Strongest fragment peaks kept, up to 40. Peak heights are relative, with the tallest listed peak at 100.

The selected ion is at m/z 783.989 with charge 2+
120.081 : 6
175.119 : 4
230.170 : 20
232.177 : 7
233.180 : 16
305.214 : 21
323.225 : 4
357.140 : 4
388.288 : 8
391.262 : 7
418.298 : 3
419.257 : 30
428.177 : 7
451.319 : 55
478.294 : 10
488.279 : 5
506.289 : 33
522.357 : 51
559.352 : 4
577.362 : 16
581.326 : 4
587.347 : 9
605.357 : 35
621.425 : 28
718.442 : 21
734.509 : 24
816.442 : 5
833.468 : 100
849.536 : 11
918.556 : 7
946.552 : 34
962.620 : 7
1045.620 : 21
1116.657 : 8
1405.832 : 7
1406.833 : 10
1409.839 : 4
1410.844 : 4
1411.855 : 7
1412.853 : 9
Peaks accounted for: {"cleaved tag": 305.214, "a1": 391.262, "b1": 419.257, "y1": 451.319, "a2": 478.294, "b2-H2O": 488.279, "b2": 506.289, "a3": 577.362, "b3-H2O": 587.347, "b3": 605.357, "y3": 621.425, "b4": 718.442, "y4": 734.509, "b5-NH3": 816.442, "b5": 833.468, "y5": 849.536, "a6": 918.556, "b6": 946.552, "y6": 962.620, "b8": 1116.657}
Sequence: [TMTpro]-NSVIDLLGK[TMTpro] (prob. 0.55); alternatively [TMTpro]-NSVILDLGK[TMTpro] (prob. 0.20); alternatively something unlisted (prob. 0.25)
Neutral mass: 1565.963 Da

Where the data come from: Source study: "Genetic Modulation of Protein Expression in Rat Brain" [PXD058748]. Species sampled: Rattus norvegicus. The sample: material: whole brain. Proteins were proteolysed with trypsin. How were the spectra acquired? On Orbitrap Fusion, using HCD.